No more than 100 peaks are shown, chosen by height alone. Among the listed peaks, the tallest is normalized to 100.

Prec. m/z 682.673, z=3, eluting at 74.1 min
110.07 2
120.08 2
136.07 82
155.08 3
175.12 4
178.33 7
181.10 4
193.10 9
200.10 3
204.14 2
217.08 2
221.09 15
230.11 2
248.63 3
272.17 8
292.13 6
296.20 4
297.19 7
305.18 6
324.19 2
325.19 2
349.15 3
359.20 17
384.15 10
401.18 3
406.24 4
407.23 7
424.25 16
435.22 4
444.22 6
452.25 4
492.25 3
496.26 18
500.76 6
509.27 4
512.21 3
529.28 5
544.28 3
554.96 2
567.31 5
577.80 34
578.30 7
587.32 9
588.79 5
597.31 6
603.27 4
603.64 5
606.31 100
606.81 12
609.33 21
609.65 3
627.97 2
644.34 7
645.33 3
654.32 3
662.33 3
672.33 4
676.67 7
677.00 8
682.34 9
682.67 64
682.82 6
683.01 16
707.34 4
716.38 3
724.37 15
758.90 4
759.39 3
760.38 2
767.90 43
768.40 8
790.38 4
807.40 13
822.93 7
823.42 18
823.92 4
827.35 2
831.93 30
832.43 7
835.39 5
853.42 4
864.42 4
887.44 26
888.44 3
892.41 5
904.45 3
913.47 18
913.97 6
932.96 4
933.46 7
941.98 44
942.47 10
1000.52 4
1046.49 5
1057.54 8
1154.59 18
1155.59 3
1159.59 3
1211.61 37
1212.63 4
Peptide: YGYQN[Ammonia-loss]LIGPGLYDIHSPR
ID confidence: more likely than not, 70%
Peaks accounted for: 110.07 = imm(H), 136.07 = imm(Y), 155.08 = int. GP, 175.12 = y1, 193.10 = a2, 221.09 = b2, 248.63 = y4²⁺, 272.17 = y2, 292.13 = int. YQ, 305.18 = y5²⁺, 349.15 = int. GYQ, 359.20 = y3, 384.15 = b3, 444.22 = y7²⁺, 452.25 = int. QN[Ammonia-loss]LI, 492.25 = y8-NH3²⁺, 496.26 = y4, 500.76 = y8²⁺, 512.21 = b4, 529.28 = y9²⁺, 554.96 = y15³⁺, 577.80 = y10²⁺, 578.30 = y10²⁺ iso1, 597.31 = y11-H2O²⁺, 606.31 = y11²⁺, 606.81 = y11²⁺ iso1, 676.67 = prec-H2O³⁺, 677.00 = prec-NH3³⁺, 682.67 = prec³⁺, 683.01 = prec³⁺ iso1, 707.34 = y6-NH3, 724.37 = y6, 758.90 = y14-H2O²⁺, 759.39 = y14-NH3²⁺, 767.90 = y14²⁺, 768.40 = y14²⁺ iso1, 807.40 = a7, 822.93 = y15-H2O²⁺, 823.42 = y15-NH3²⁺, 823.92 = y15-NH3²⁺ iso1, 831.93 = y15²⁺, 832.43 = y15²⁺ iso1, 835.39 = b7, 887.44 = y7, 888.44 = y7 iso1, 913.47 = y16²⁺, 913.97 = y16²⁺ iso1, 932.96 = y17-H2O²⁺, 933.46 = y17-NH3²⁺, 941.98 = y17²⁺, 942.47 = y17²⁺ iso1, 1000.52 = y8, 1046.49 = b10, 1057.54 = y9, 1154.59 = y10, 1155.59 = y10 iso1, 1211.61 = y11, 1212.63 = y11 iso1

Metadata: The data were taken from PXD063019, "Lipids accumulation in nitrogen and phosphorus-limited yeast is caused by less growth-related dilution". The study's record names Yarrowia lipolytica and Rhodotorula toruloides. Conditions of this sample: strain: IFO0880; material: cells; method: label-free data-dependent acquisition, Orbitrap Fusion Lumos. Protease: trypsin. Acquired with HCD fragmentation.